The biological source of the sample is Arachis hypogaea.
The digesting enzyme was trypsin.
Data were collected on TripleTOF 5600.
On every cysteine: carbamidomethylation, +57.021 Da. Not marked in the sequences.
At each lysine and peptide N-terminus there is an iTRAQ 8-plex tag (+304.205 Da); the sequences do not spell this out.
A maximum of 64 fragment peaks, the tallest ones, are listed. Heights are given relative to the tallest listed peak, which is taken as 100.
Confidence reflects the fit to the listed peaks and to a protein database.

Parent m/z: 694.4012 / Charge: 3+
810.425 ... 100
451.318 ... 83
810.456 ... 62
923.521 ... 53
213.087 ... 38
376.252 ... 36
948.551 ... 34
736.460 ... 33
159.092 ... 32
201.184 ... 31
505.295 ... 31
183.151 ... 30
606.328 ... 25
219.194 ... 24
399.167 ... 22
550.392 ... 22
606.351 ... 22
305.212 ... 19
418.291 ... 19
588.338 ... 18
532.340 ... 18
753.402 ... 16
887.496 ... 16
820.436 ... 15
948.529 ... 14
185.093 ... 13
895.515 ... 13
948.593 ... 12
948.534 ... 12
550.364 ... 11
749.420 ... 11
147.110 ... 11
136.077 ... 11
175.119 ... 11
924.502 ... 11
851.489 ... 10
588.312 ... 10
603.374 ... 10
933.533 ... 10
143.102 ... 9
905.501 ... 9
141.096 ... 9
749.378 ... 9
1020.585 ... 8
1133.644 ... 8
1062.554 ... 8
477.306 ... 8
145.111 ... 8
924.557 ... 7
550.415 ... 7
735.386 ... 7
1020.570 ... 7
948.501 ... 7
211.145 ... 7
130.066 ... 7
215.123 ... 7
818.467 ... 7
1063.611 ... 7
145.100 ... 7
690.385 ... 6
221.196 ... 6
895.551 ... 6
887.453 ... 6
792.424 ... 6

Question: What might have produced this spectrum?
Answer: AETFGIPIPDWVK, confident

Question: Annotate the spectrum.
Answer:
451.318  y1 +K
550.392  y2 +V
736.460  y3 +W
851.489  y4 +D
948.551  y5 +P
376.252  b1 +A
505.295  b2 +E
606.351  b3 +T
753.402  b4 +F
810.425  b5 +G
923.521  b6 +I
1020.570  b7 +P
1133.644  b8 +I
588.338  b3-H2O
735.386  b4-H2O
792.424  b5-H2O
905.501  b6-H2O
477.306  a2
183.151  internal IP-CO
185.093  internal PD-CO
211.145  internal IP
213.087  internal PD
399.167  internal PDW
159.092  immonium W
305.212  cleaved tag

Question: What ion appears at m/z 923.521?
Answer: The ion b6 accounts for m/z 923.521: the first 6 residues (AETFGI), charge 1+.

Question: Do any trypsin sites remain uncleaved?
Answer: No, none.

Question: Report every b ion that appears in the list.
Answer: b1, b2, b3, b4, b5, b6, b7 and b8.

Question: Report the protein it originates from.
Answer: E1 ubiquitin-activating enzyme (Ahy_A07g032472, A0A445C6Y4), residues 904 to 916.